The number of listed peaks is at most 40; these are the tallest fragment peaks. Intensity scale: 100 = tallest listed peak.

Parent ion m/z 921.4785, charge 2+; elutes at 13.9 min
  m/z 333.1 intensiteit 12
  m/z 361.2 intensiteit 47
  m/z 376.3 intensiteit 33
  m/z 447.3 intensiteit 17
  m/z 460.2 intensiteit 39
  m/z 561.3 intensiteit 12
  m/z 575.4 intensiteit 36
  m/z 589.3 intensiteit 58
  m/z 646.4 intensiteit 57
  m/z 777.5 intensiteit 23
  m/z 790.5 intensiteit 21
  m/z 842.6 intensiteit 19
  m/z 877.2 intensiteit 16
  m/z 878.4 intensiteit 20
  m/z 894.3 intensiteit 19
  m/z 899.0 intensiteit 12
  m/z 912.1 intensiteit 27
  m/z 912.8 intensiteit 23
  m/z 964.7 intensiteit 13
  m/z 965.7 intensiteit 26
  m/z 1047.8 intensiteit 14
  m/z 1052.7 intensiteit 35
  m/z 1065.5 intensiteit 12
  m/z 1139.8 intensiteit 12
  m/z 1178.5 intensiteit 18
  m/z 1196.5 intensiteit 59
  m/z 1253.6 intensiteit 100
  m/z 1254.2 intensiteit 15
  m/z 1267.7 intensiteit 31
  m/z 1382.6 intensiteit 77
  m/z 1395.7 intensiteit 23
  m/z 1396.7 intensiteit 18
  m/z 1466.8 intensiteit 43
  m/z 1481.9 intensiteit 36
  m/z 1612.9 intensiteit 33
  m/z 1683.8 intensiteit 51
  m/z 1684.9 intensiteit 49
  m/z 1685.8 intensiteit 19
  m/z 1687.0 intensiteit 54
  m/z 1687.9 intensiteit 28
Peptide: [TMT6plex]-MVEGGSSSTMAQAK[TMT6plex]
Reliability: very strong
Explained intensity: 73%; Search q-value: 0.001; Protein match: Uroporphyrinogen decarboxylase (Urod, P70697); Protein positions: 165-178; Taxon: Mus musculus; Neutral mass: 1840.942 Da; Residues whose order the peaks leave open: M10-A11
Annotated peaks: 333.1 a1+, 361.2 b1+, 376.3 y1+, 447.3 y2+, 460.2 b2+, 561.3 a3+, 575.4 y3+, 589.3 b3+, 646.4 y4+ or b4+, 777.5 y5+, 790.5 b6+, 877.2 b7+, 878.4 y6+, 912.8 precursor-H2O++, 964.7 b8+, 965.7 y7+, 1052.7 y8+, 1065.5 b9+, 1139.8 y9+, 1178.5 b10-H2O+ or y10-H2O+, 1196.5 y10+ or b10+, 1253.6 y11+, 1267.7 b11+, 1382.6 y12+, 1395.7 b12+, 1396.7 b12+ isotope, 1466.8 b13+, 1481.9 y13+

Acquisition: The study covers Homo sapiens and Mus musculus. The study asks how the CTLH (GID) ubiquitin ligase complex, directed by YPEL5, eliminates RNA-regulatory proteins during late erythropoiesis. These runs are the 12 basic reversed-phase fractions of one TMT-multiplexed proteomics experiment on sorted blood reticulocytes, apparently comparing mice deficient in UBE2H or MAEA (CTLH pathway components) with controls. Sample details: material: sorted blood reticulocytes; method: TMT multiplexed, SPS-MS3 with FAIMS; fraction: BPRP fraction 04. The proteins were cleaved with trypsin. MS2 fragmentation method: CID. Fragment tolerance: 0.5 m/z.